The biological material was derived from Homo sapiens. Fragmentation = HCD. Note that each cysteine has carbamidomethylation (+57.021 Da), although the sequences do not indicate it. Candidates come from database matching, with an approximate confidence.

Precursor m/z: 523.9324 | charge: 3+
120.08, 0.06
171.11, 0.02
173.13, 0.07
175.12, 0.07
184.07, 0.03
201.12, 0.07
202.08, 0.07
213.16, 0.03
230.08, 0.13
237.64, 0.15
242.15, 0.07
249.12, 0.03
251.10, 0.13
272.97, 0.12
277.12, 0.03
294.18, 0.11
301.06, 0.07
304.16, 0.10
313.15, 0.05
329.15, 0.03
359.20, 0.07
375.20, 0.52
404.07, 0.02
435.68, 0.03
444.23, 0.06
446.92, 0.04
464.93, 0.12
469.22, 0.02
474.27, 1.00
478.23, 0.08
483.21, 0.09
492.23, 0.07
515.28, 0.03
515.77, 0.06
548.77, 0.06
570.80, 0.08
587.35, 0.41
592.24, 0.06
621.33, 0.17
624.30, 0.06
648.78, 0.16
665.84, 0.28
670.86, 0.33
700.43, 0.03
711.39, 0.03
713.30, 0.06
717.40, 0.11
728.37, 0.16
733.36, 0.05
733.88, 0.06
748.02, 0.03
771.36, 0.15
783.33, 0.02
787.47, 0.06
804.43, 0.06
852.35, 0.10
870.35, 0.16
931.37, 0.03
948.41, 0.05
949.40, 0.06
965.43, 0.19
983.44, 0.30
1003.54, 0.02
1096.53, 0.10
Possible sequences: {"NDVTHSESLIVAER": "99%"}
Modified residues: none | Elemental formula: C65H108N20O25 | Monoisotopic mass: 1568.7794 Da | Error: -2.6 ppm | Bonds covered: 12 of 13 | Species: Homo sapiens | Measured neutral mass: 1568.775 Da
Peak annotations:
120.08, 0.06 (?)
171.11, 0.02 (int(VA))
173.13, 0.07 (int(VT-CO))
175.12, 0.07 (y1)
184.07, 0.03 (?)
201.12, 0.07 (int(VT))
202.08, 0.07 (a2)
213.16, 0.03 (int(IV))
230.08, 0.13 (b2)
237.64, 0.15 (y4++)
242.15, 0.07 (?)
249.12, 0.03 (?)
251.10, 0.13 (?)
272.97, 0.12 (?)
277.12, 0.03 (?)
294.18, 0.11 (y5++)
301.06, 0.07 (?)
304.16, 0.10 (y2)
313.15, 0.05 (?)
329.15, 0.03 (b3)
359.20, 0.07 (?)
375.20, 0.52 (y3)
404.07, 0.02 (?)
435.68, 0.03 (b8++)
444.23, 0.06 (?)
446.92, 0.04 (?)
464.93, 0.12 (?)
469.22, 0.02 (?)
474.27, 1.00 (y4)
478.23, 0.08 (?)
483.21, 0.09 (b9-H2O++)
492.23, 0.07 (b9++)
515.28, 0.03 (?)
515.77, 0.06 (?)
548.77, 0.06 (b10++)
570.80, 0.08 (y10++)
587.35, 0.41 (y5)
592.24, 0.06 (?)
621.33, 0.17 (y11++)
624.30, 0.06 (?)
648.78, 0.16 (?)
665.84, 0.28 (?)
670.86, 0.33 (y12++)
700.43, 0.03 (y6)
711.39, 0.03 (?)
713.30, 0.06 (?)
717.40, 0.11 (?)
728.37, 0.16 (y13++)
733.36, 0.05 (?)
733.88, 0.06 (?)
748.02, 0.03 (?)
771.36, 0.15 (?)
783.33, 0.02 (b7)
787.47, 0.06 (y7)
804.43, 0.06 (?)
852.35, 0.10 (b8-H2O)
870.35, 0.16 (b8)
931.37, 0.03 (?)
948.41, 0.05 (?)
949.40, 0.06 (?)
965.43, 0.19 (b9-H2O)
983.44, 0.30 (b9)
1003.54, 0.02 (y9)
1096.53, 0.10 (b10)